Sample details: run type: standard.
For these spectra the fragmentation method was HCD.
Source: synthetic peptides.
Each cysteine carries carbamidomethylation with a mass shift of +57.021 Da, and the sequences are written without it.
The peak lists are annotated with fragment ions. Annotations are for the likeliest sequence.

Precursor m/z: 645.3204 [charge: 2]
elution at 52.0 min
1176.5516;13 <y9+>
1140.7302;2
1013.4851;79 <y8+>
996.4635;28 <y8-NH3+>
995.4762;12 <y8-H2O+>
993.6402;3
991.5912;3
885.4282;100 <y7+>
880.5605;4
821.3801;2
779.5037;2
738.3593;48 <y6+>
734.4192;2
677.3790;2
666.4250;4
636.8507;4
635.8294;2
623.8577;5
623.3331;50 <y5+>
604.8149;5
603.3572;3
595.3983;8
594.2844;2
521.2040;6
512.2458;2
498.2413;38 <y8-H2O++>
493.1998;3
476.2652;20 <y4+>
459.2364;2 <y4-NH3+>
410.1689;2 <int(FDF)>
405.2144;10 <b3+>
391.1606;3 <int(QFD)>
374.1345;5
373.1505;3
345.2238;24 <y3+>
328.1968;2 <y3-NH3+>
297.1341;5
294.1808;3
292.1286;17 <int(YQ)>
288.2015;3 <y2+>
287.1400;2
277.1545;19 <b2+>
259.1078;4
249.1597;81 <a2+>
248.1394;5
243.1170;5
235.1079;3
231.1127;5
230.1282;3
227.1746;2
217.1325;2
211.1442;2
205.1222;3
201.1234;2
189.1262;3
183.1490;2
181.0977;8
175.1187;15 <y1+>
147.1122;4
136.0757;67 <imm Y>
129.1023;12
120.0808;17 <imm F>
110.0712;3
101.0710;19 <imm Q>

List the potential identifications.
1) LYQFDFMGLR (prob. 99%)